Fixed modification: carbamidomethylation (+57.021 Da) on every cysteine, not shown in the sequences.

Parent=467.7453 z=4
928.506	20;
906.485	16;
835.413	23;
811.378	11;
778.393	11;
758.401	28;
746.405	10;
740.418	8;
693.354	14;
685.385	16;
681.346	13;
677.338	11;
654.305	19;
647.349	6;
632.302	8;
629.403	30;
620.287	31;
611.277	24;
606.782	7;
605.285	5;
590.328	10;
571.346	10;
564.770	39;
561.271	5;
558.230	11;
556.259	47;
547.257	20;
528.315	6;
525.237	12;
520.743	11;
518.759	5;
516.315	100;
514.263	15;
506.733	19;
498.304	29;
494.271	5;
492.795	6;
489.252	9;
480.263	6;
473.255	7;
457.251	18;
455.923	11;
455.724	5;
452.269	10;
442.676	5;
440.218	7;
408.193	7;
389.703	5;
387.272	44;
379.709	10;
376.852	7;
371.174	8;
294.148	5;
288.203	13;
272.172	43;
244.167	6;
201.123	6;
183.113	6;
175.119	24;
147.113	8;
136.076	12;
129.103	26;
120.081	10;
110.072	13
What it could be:
#1 VKNHYMHSNQLEVLR (firm)
Mods: none | Monoisotopic mass: 1866.9523 Da | Bonds covered: 7 of 14 | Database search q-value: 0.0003 | Protein match: Eukaryotic translation initiation factor 3 subunit L (PPAR00522_LOCUS1055, A0A7S0Y9T6) | Protein positions: 290-304 | Measured neutral mass: 1866.952 Da | Order not fixed by the main ion series: V1-H7, S8-N9
Identified fragments:
928.506	20 = ?;
906.485	16 = ?;
835.413	23 = ?;
811.378	11 = ?;
778.393	11 = ?;
758.401	28 = ?;
746.405	10 = ?;
740.418	8 = y6-NH3;
693.354	14 = ?;
685.385	16 = ?;
681.346	13 = ?;
677.338	11 = ?;
654.305	19 = ?;
647.349	6 = ?;
632.302	8 = ?;
629.403	30 = y5;
620.287	31 = b10^2;
611.277	24 = b10-H2O^2;
606.782	7 = ?;
605.285	5 = ?;
590.328	10 = ?;
571.346	10 = ?;
564.770	39 = ?;
561.271	5 = ?;
558.230	11 = ?;
556.259	47 = b9^2;
547.257	20 = b9-H2O^2;
528.315	6 = ?;
525.237	12 = ?;
520.743	11 = ?;
518.759	5 = ?;
516.315	100 = y4;
514.263	15 = ?;
506.733	19 = ?;
498.304	29 = y4-H2O;
494.271	5 = ?;
492.795	6 = ?;
489.252	9 = ?;
480.263	6 = ?;
473.255	7 = ?;
457.251	18 = ?;
455.923	11 = ?;
455.724	5 = b7^2;
452.269	10 = ?;
442.676	5 = ?;
440.218	7 = ?;
408.193	7 = ?;
389.703	5 = ?;
387.272	44 = y3;
379.709	10 = ?;
376.852	7 = ?;
371.174	8 = b9^3;
294.148	5 = ?;
288.203	13 = y2;
272.172	43 = ?;
244.167	6 = ?;
201.123	6 = ?;
183.113	6 = ?;
175.119	24 = y1;
147.113	8 = ?;
136.076	12 = immonium Y;
129.103	26 = ?;
120.081	10 = ?;
110.072	13 = immonium H

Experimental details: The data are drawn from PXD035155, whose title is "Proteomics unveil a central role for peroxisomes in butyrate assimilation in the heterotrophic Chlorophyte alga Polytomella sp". Biological source: Polytomella sp. SAG 198.80. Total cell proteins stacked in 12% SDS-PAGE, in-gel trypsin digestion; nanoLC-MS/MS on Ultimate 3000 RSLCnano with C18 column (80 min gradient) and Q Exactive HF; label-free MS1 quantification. Sample details: strain: SAG 198.80; material: cells; medium: HBP medium with butyrate (1 gC/L); time: exponential growth phase. Digestion was done with trypsin. These spectra were measured on Q Exactive HF.